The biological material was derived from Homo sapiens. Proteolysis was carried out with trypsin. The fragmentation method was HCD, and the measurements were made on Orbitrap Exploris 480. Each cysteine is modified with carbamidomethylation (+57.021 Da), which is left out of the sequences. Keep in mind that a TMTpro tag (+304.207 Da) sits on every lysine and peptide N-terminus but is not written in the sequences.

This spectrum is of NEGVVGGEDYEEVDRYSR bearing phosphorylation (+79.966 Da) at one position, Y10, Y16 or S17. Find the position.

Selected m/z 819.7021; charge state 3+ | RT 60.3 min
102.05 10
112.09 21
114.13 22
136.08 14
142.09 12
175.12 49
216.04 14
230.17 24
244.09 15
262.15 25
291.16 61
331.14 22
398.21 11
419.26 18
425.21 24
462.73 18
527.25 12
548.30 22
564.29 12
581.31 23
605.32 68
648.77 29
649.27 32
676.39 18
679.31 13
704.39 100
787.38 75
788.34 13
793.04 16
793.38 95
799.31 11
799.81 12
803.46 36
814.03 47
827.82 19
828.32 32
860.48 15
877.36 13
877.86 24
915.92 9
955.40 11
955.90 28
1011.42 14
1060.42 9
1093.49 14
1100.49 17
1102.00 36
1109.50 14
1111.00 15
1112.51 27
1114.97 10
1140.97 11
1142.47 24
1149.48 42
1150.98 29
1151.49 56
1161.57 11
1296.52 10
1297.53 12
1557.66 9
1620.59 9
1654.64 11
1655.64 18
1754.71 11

Fits Y10, not Y16: y4(2+) at 291.16, y3 at 425.21 and y4 at 581.31. Modification at Y10 explains y2 at 262.15, y4(2+) at 291.16 and y3 at 425.21; modification at S17 does not. The site turns out to be Y10: NEGVVGGEDY(+79.97)EEVDRYSR.

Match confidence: 99%
Fragment matches:
175.12,y1
262.15,y2
425.21,y3
581.31,y4
291.16,y4(2+)
398.21,y6(2+)
462.73,y7(2+)
527.25,y8(2+)
1296.52,y9
648.77,y9(2+)
799.31,y12(2+)
1654.64,y13
827.82,y13(2+)
877.36,y14(2+)
955.40,y16(2+)
419.26,b1
548.30,b2
605.32,b3
704.39,b4
803.46,b5
860.48,b6
1161.57,b9
564.29,y4-17
679.31,y5-17
676.39,a4
814.03,parent-17(3+)
244.09,int GGE
102.05,imm(E)
112.09,imm(R-17)
136.08,imm(Y)
216.04,imm(Y(ph))
649.27,y9(2+) isotope
799.81,y12(2+) isotope
828.32,y13(2+) isotope
877.86,y14(2+) isotope
1297.53,y9 isotope
1655.64,y13 isotope